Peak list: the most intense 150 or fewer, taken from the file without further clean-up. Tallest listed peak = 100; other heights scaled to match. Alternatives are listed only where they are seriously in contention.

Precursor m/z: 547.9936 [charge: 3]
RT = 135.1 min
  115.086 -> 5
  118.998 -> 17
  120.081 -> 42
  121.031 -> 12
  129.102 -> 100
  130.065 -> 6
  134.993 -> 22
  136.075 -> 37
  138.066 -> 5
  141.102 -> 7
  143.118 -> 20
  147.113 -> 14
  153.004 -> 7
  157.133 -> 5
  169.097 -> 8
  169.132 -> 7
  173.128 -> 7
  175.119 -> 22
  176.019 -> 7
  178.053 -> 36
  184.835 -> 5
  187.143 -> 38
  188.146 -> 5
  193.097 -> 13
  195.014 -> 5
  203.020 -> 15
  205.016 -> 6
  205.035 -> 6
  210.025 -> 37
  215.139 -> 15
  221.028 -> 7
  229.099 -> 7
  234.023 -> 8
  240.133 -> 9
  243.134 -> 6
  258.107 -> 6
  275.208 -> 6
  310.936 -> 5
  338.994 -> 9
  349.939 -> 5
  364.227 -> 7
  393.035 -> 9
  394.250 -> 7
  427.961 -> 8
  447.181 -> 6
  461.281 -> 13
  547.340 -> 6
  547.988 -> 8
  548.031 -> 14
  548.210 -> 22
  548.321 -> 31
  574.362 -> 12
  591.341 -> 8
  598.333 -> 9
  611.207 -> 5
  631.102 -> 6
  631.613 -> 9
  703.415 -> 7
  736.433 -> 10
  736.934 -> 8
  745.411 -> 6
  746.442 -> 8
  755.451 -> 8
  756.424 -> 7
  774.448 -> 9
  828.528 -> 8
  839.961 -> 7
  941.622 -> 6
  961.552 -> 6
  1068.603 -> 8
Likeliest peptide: GLSVREILAELTGRK (0.99)
PTMs: none | Molecular formula: C71H128N22O22 | Precursor error: +1.0 ppm | Matched intensity: 27% | Bonds covered: 7 of 14 | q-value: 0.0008 | From protein: Pyruvate dehydrogenase E1 component subunit alpha, somatic form, mitochondrial (PDHA1, P08559) | Position in protein: 128-142 | Species: Homo sapiens | Neutral mass: 1640.959 Da | Residues the ladder does not order: G1-L2, S3-I7, T12-R14
Fragment matches:
129.10: y1-H2O
143.12: a2
147.11: y1
240.13: b3-H2O
461.28: y4
574.36: y5
591.34: b11++
703.42: y6
736.43: y13++
736.93: y13++ isotope
755.45: b7
756.42: y7-H2O
774.45: y7
1068.60: b10

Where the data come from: Organisms in this study: Homo sapiens and Mus musculus. Digested with trypsin. Acquisition was done on Q Exactive.